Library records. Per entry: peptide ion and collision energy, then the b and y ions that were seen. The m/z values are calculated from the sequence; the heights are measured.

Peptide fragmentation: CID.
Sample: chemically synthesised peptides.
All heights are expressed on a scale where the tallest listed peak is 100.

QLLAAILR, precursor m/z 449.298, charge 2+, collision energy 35
175.119 | 11 = y1
242.150 | 17 = b2
272.184 | 1 = y5(2+)
288.203 | 92 = y2
328.726 | 24 = y6(2+)
355.234 | 13 = b3
385.268 | 1 = y7(2+)
401.287 | 79 = y3
426.271 | 4 = b4
472.324 | 100 = y4
497.308 | 1 = b5
543.361 | 57 = y5
610.392 | 2 = b6
656.445 | 50 = y6
723.476 | 1 = b7
769.529 | 1 = y7

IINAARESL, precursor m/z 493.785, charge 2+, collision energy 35
219.134 | 5 = y2
227.175 | 27 = b2
288.161 | 1 = y5(2+)
320.200 | 1 = b6(2+)
323.680 | 1 = y6(2+)
341.218 | 11 = b3
348.177 | 1 = y3
380.701 | 7 = y7(2+)
384.722 | 6 = b7(2+)
412.255 | 10 = b4
428.238 | 25 = b8(2+)
437.243 | 9 = y8(2+)
483.293 | 3 = b5
504.278 | 8 = y4
575.315 | 22 = y5
639.394 | 6 = b6
646.352 | 17 = y6
760.395 | 100 = y7
768.436 | 8 = b7
855.468 | 6 = b8
873.479 | 3 = y8

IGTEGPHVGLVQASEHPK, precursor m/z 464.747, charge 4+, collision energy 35
147.113 | 1 = y1
171.113 | 9 = b2
191.116 | 2 = y3(2+)
199.771 | 1 = y5(3+)
223.450 | 1 = y6(3+)
244.166 | 26 = y2
272.160 | 3 = b3
299.153 | 19 = y5(2+)
299.159 | 19 = y8(3+)
334.672 | 16 = y6(2+)
336.854 | 1 = y9(3+)
346.672 | 1 = b7(2+)
381.224 | 11 = y3
388.884 | 2 = y11(3+)
396.206 | 2 = b8(2+)
398.701 | 18 = y7(2+)
401.203 | 5 = b4
424.717 | 1 = b9(2+)
434.570 | 5 = y12(3+)
448.235 | 7 = y8(2+)
458.225 | 4 = b5
481.259 | 24 = b10(2+)
485.928 | 46 = y14(3+)
504.777 | 1 = y9(2+)
510.267 | 26 = y4
528.943 | 30 = y15(3+)
530.793 | 70 = b11(2+)
538.274 | 37 = b16(3+)
555.277 | 3 = b6
594.822 | 17 = b12(2+)
597.299 | 72 = y5
630.341 | 7 = b13(2+)
651.352 | 4 = y12(2+)
668.336 | 100 = y6
692.336 | 1 = b7
699.878 | 5 = y13(2+)
728.389 | 17 = y14(2+)
738.378 | 2 = b15(2+)
791.405 | 2 = b8
792.910 | 8 = y15(2+)
796.395 | 9 = y7
848.426 | 4 = b9
855.434 | 1 = b17(2+)
895.463 | 1 = y8
961.510 | 3 = b10
1060.579 | 1 = b11
1164.637 | 1 = y11

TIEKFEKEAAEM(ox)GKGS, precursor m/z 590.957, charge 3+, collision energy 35
215.139 | 11 = b2
248.115 | 1 = y5(2+)
291.166 | 1 = y3
312.637 | 1 = y6(2+)
344.182 | 4 = b3
348.155 | 8 = y7(2+)
348.188 | 8 = y4
374.697 | 1 = b6(2+)
383.674 | 1 = y8(2+)
438.745 | 1 = b7(2+)
448.195 | 1 = y9(2+)
472.277 | 3 = b4
495.223 | 16 = y5
503.266 | 12 = b8(2+)
512.242 | 6 = y10(2+)
538.785 | 9 = b9(2+)
574.303 | 5 = b10(2+)
576.764 | 10 = y11(2+)
619.345 | 4 = b5
624.266 | 11 = y6
638.825 | 5 = b11(2+)
650.298 | 27 = y12(2+)
695.303 | 17 = y7
712.342 | 8 = b12(2+)
714.345 | 27 = y13(2+)
740.853 | 6 = b13(2+)
748.388 | 15 = b6
766.340 | 16 = y8
778.867 | 100 = y14(2+)
804.901 | 24 = b14(2+)
833.411 | 4 = b15(2+)
835.409 | 3 = y15(2+)
876.483 | 5 = b7
895.383 | 6 = y9
1005.525 | 1 = b8
1023.478 | 2 = y10
1076.562 | 1 = b9
1147.599 | 1 = b10
1152.520 | 1 = y11
1276.642 | 1 = b11
1299.589 | 1 = y12

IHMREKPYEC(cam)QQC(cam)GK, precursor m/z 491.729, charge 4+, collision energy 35
147.113 | 1 = y1
180.102 | 1 = b4(3+)
182.586 | 1 = y3(2+)
191.599 | 1 = b3(2+)
204.134 | 7 = y2
223.116 | 3 = b5(3+)
246.615 | 2 = y4(2+)
251.150 | 25 = b2
269.650 | 2 = b4(2+)
298.166 | 1 = b7(3+)
310.645 | 3 = y5(2+)
334.171 | 2 = b5(2+)
352.520 | 3 = b8(3+)
364.165 | 43 = y3
382.191 | 10 = b3
390.660 | 13 = y6(2+)
395.534 | 10 = b9(3+)
398.218 | 4 = b6(2+)
446.745 | 5 = b7(2+)
448.878 | 47 = b10(3+)
455.181 | 46 = y7(2+)
476.208 | 24 = y11(3+)
491.564 | 1 = b11(3+)
528.242 | 22 = y12(3+)
528.276 | 22 = b8(2+)
534.250 | 27 = b12(3+)
536.713 | 9 = y8(2+)
538.292 | 2 = b4
585.239 | 6 = y9(2+)
587.594 | 11 = b13(3+)
592.798 | 34 = b9(2+)
617.608 | 100 = y14(3+)
620.282 | 24 = y5
649.287 | 10 = y10(2+)
667.334 | 3 = b5
672.813 | 25 = b10(2+)
713.808 | 1 = y11(2+)
736.842 | 21 = b11(2+)
780.313 | 9 = y6
791.859 | 2 = y12(2+)
795.429 | 2 = b6
800.872 | 7 = b12(2+)
857.379 | 1 = y13(2+)
880.887 | 1 = b13(2+)
892.482 | 1 = b7
909.355 | 1 = y7
909.398 | 1 = b14(2+)
1055.546 | 1 = b8
1072.419 | 1 = y8
1169.471 | 1 = y9
1344.619 | 1 = b10

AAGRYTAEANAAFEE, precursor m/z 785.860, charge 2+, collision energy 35
277.103 | 28 = y2
346.180 | 1 = b7(2+)
356.204 | 3 = b4
424.171 | 28 = y3
446.220 | 1 = b9(2+)
495.209 | 17 = y4
503.241 | 3 = b10(2+)
519.267 | 6 = b5
538.760 | 14 = b11(2+)
566.246 | 19 = y5
574.278 | 18 = b12(2+)
620.315 | 15 = b6
647.812 | 24 = b13(2+)
680.289 | 20 = y6
686.312 | 1 = y12(2+)
691.352 | 21 = b7
712.334 | 99 = b14(2+)
714.823 | 12 = y13(2+)
750.342 | 4 = y14(2+)
751.326 | 21 = y7
820.395 | 39 = b8
880.368 | 12 = y8
891.432 | 38 = b9
951.405 | 9 = y9
1005.475 | 36 = b10
1052.453 | 4 = y10
1076.512 | 60 = b11
1147.549 | 100 = b12
1215.516 | 2 = y11
1294.617 | 61 = b13
1371.618 | 1 = y12
1423.660 | 1 = b14
1428.639 | 1 = y13

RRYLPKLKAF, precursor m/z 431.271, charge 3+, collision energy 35
157.108 | 3 = b2(2+)
166.086 | 31 = y1
183.113 | 1 = y3(2+)
237.123 | 17 = y2
238.640 | 3 = b3(2+)
239.655 | 1 = y4(2+)
295.182 | 6 = b4(2+)
313.210 | 2 = b2
343.708 | 2 = b5(2+)
352.229 | 2 = y6(2+)
365.218 | 9 = y3
407.756 | 25 = b6(2+)
408.771 | 2 = y7(2+)
464.298 | 20 = b7(2+)
476.273 | 1 = b3
478.302 | 3 = y4
490.302 | 1 = y8(2+)
528.345 | 100 = b8(2+)
563.864 | 52 = b9(2+)
568.353 | 1 = y9(2+)
589.357 | 1 = b4
606.397 | 1 = y5
686.410 | 2 = b5
703.450 | 5 = y6
814.505 | 1 = b6
816.534 | 1 = y7
927.589 | 1 = b7
979.598 | 1 = y8

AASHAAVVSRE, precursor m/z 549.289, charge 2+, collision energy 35
230.114 | 2 = b3
255.127 | 1 = b6(2+)
295.169 | 2 = y5(2+)
304.162 | 7 = y2
366.206 | 2 = y7(2+)
367.172 | 23 = b4
391.194 | 29 = y3
434.735 | 79 = y8(2+)
438.210 | 44 = b5
475.762 | 75 = b10(2+)
478.251 | 94 = y9(2+)
490.262 | 51 = y4
509.247 | 46 = b6
513.770 | 30 = y10(2+)
589.330 | 45 = y5
608.315 | 27 = b7
660.367 | 100 = y6
707.383 | 24 = b8
731.405 | 98 = y7
794.416 | 5 = b9
868.464 | 13 = y8
950.517 | 13 = b10
955.496 | 4 = y9
1026.533 | 1 = y10

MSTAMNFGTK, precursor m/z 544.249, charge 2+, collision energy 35
219.080 | 21 = b2
248.160 | 3 = y2
283.650 | 1 = y5(2+)
305.182 | 10 = y3
320.127 | 6 = b3
349.171 | 3 = y6(2+)
384.689 | 12 = y7(2+)
391.165 | 12 = b4
435.213 | 32 = y8(2+)
452.250 | 13 = y4
478.729 | 6 = y9(2+)
522.205 | 15 = b5
566.293 | 39 = y5
636.248 | 4 = b6
697.334 | 91 = y6
768.371 | 61 = y7
783.316 | 3 = b7
840.338 | 2 = b8
869.419 | 100 = y8
941.386 | 4 = b9
956.451 | 47 = y9

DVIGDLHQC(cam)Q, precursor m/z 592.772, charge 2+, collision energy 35
215.103 | 18 = b2
307.107 | 2 = y2
328.187 | 12 = b3
343.158 | 1 = y5(2+)
385.208 | 3 = b4
429.182 | 1 = y7(2+)
435.166 | 3 = y3
485.724 | 100 = y8(2+)
500.235 | 6 = b5
519.737 | 11 = b9(2+)
535.258 | 3 = y9(2+)
572.225 | 8 = y4
613.319 | 4 = b6
685.309 | 8 = y5
750.378 | 4 = b7
800.336 | 7 = y6
857.357 | 48 = y7
878.437 | 4 = b8
970.441 | 18 = y8
1038.467 | 16 = b9
1069.510 | 1 = y9

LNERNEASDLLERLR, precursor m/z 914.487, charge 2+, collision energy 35
288.203 | 3 = y2
357.177 | 1 = b3
444.304 | 10 = y3
501.291 | 1 = y8(2+)
513.278 | 7 = b4
515.233 | 1 = b9(2+)
536.809 | 3 = y9(2+)
573.347 | 1 = y4
601.330 | 1 = y10(2+)
627.321 | 11 = b5
628.318 | 4 = b11(2+)
658.352 | 9 = y11(2+)
686.431 | 2 = y5
692.839 | 1 = b12(2+)
736.402 | 23 = y12(2+)
756.363 | 22 = b6
770.889 | 12 = b13(2+)
799.515 | 66 = y6
800.924 | 24 = y13(2+)
827.401 | 94 = b7
827.431 | 94 = b14(2+)
857.945 | 5 = y14(2+)
914.433 | 1 = b8
914.542 | 1 = y7
1001.574 | 2 = y8
1029.460 | 100 = b9
1072.611 | 11 = y9
1142.544 | 4 = b10
1201.654 | 4 = y10
1255.628 | 7 = b11
1315.696 | 4 = y11
1384.670 | 18 = b12
1540.771 | 2 = b13
1653.855 | 3 = b14

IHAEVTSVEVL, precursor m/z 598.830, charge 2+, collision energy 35
231.170 | 5 = y2
251.150 | 1 = b2
322.187 | 1 = b3
326.177 | 1 = b6(2+)
360.213 | 11 = y3
369.693 | 1 = b7(2+)
419.227 | 4 = b8(2+)
451.230 | 2 = b4
459.281 | 1 = y4
483.748 | 25 = b9(2+)
533.282 | 100 = b10(2+)
542.288 | 1 = y10(2+)
546.313 | 2 = y5
550.298 | 11 = b5
647.361 | 9 = y6
651.346 | 3 = b6
738.378 | 2 = b7
746.429 | 1 = y7
837.446 | 40 = b8
875.472 | 1 = y8
946.509 | 1 = y9
966.489 | 37 = b9
1065.557 | 9 = b10
1083.568 | 1 = y10

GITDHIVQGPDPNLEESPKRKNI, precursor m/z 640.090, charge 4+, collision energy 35
220.150 | 1 = y5(3+)
246.145 | 1 = y2
272.160 | 1 = b3
281.512 | 1 = y7(3+)
324.526 | 1 = y8(3+)
367.540 | 1 = y9(3+)
368.703 | 4 = b7(2+)
374.240 | 1 = y3
378.248 | 1 = y6(2+)
387.187 | 1 = b4
421.764 | 1 = y7(2+)
432.732 | 17 = b8(2+)
443.249 | 1 = y11(3+)
461.243 | 15 = b9(2+)
475.600 | 13 = y12(3+)
486.285 | 2 = y8(2+)
509.769 | 3 = b10(2+)
524.246 | 1 = b5
530.341 | 1 = y4
550.807 | 2 = y9(2+)
565.300 | 2 = y15(3+)
567.283 | 7 = b11(2+)
607.349 | 2 = y10(2+)
607.987 | 17 = y16(3+)
615.809 | 2 = b12(2+)
658.436 | 1 = y5
664.370 | 2 = y11(2+)
676.673 | 1 = b19(3+)
712.896 | 54 = y12(2+)
724.390 | 3 = y19(3+)
728.706 | 1 = b20(3+)
729.373 | 1 = b14(2+)
736.399 | 19 = b7
755.489 | 1 = y6
762.733 | 6 = y20(3+)
770.410 | 10 = y13(2+)
771.405 | 3 = b21(3+)
793.894 | 2 = b15(2+)
809.419 | 2 = b22(3+)
818.936 | 80 = y14(2+)
834.110 | 1 = y22(3+)
842.521 | 1 = y7
847.447 | 100 = y15(2+)
858.415 | 1 = b16(2+)
864.457 | 17 = b8
911.476 | 15 = y16(2+)
921.479 | 16 = b9
950.458 | 1 = b18(2+)
961.010 | 1 = y17(2+)
971.563 | 1 = y8
1017.553 | 2 = y18(2+)
1018.532 | 1 = b10
1086.082 | 1 = y19(2+)
1092.556 | 1 = b20(2+)
1100.606 | 1 = y9
1133.559 | 1 = b11
1344.654 | 1 = b13
1424.786 | 1 = y12